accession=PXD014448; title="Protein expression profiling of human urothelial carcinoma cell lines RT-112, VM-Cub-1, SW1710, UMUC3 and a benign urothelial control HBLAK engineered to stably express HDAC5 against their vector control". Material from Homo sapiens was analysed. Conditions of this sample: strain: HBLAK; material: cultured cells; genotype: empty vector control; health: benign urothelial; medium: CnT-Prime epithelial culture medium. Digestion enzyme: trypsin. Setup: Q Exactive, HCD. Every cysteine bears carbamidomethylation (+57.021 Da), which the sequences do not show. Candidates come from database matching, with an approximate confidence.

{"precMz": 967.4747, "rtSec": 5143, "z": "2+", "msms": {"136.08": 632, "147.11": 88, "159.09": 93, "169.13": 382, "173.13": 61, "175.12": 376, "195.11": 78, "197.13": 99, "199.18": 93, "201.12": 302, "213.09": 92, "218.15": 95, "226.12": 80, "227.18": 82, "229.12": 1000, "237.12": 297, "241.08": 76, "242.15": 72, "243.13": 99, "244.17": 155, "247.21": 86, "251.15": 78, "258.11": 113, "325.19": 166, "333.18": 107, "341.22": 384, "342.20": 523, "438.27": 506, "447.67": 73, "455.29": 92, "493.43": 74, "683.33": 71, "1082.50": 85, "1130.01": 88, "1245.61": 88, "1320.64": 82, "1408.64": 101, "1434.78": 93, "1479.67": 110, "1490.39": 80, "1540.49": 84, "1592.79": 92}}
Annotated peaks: y1 +K 147.11 | y2 +A 218.15 | y3 +N[Deamidated] 333.18 | y9 1082.50 | y11 +YY 1408.64 | y12 +A 1479.67 | b2 +DL 229.12 | b3 +L 342.20 | b4 +I 455.29 | a2 201.12 | int LL-CO 199.18 | int LL 227.18 | Y immonium 136.08
Leading candidate: DLLIAYYDVDYEKN[Deamidated]AK
Estimated probability: 95%
Mods: deamidation on N14
Calculated mass: 1932.9357 Da
Precursor error: -0.4 ppm
Explained intensity: 45%
Bonds covered: 8 of 15
Protein match: Protein disulfide-isomerase A3 (PDIA3, P30101)
Location: 259-274